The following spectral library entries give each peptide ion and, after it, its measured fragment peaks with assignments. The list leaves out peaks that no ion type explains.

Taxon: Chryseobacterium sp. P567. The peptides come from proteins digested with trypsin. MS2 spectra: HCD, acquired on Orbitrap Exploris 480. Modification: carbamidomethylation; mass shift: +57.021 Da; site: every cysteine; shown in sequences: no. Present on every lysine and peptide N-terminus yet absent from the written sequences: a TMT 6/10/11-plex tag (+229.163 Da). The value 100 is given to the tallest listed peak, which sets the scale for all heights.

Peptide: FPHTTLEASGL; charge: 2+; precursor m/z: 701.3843
pico m/z 110.0711, int. 14 = Imm-H
pico m/z 132.1019, int. 11 = y1+
pico m/z 145.0607, int. 5 = SG internal
pico m/z 159.0767, int. 4 = AS internal
pico m/z 187.1440, int. 20 = TL-CO internal
pico m/z 189.1233, int. 13 = y2+
pico m/z 215.1391, int. 14 = TL internal
pico m/z 230.1702, int. 21 = intact tag
pico m/z 235.1194, int. 7 = PH internal
pico m/z 243.1338, int. 7 = LE internal
pico m/z 276.1558, int. 6 = y3+
pico m/z 349.2436, int. 6 = a1+
pico m/z 377.2388, int. 25 = b1+
pico m/z 398.2214, int. 100 = b5-H2O++
pico m/z 407.2266, int. 46 = b5++
pico m/z 454.7635, int. 32 = b6-H2O++
pico m/z 463.7687, int. 17 = b6++
pico m/z 474.2919, int. 7 = b2+
pico m/z 519.2845, int. 18 = b7-H2O++
pico m/z 528.2898, int. 50 = b7++
pico m/z 554.8026, int. 5 = b8-H2O++
pico m/z 563.8085, int. 16 = b8++
pico m/z 583.3557, int. 8 = a3+
pico m/z 598.3165, int. 9 = b9-H2O++
pico m/z 611.3505, int. 29 = b3+
pico m/z 712.3981, int. 12 = b4+
pico m/z 795.4358, int. 6 = b5-H2O+
pico m/z 813.4444, int. 12 = b5+
pico m/z 926.5304, int. 7 = b6+
pico m/z 1055.5724, int. 10 = b7+
Assignment confidence: 99%